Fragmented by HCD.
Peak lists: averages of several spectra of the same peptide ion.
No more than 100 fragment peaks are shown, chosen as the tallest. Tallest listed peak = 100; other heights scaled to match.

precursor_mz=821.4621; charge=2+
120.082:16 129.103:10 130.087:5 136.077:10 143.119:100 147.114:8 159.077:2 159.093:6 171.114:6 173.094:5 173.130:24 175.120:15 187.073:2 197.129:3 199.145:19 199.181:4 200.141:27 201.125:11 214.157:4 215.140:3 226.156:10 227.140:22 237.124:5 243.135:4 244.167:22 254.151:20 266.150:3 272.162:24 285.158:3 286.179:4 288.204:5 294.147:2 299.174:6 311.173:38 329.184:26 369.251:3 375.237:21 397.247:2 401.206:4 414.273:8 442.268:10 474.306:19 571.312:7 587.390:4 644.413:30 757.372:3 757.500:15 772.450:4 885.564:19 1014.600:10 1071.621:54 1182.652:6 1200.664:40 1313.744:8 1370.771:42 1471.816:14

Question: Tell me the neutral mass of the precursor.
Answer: 1640.910 Da. Working: subtract the proton mass 1.00728 from the m/z, then multiply by 2.

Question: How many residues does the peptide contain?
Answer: It contains 15 residues.

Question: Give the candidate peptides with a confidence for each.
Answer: (cam)-LTGLEGEQLGIVSLR
How sure: firm
Alternatives: none

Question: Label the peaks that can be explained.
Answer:
143.119,a1
1071.621,y10
1370.771,y13
1200.664,y11
311.173,b3-H2O
644.413,y6
329.184,b3
272.162,b2
173.130,SL-CO internal
244.167,a2
375.237,y3
254.151,b2-H2O
885.564,y8
474.306,y4
175.120,y1
757.500,y7
1471.816,y14
201.125,SL internal
442.268,b4
1014.600,y9
1313.744,y12
414.273,a4
571.312,b5
171.114,b1
1182.652,y11-H2O
299.174,QLG internal
288.204,y2
587.390,y5
401.206,TGLE internal
243.135,LE internal
215.140,LE-CO internal
757.372,b7
159.077,TG internal
187.073,EG internal

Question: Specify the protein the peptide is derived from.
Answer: Translation initiation factor IF-3 (infC, P0A707), residues 26 to 40.

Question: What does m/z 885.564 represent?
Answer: The identity of the m/z 885.564 peak is y8: the last 8 residues (QLGIVSLR), charge 1+.

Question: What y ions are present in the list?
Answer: y1, y2, y3, y4, y5, y6, y7, y8, y9, y10, y11, y12, y13 and y14.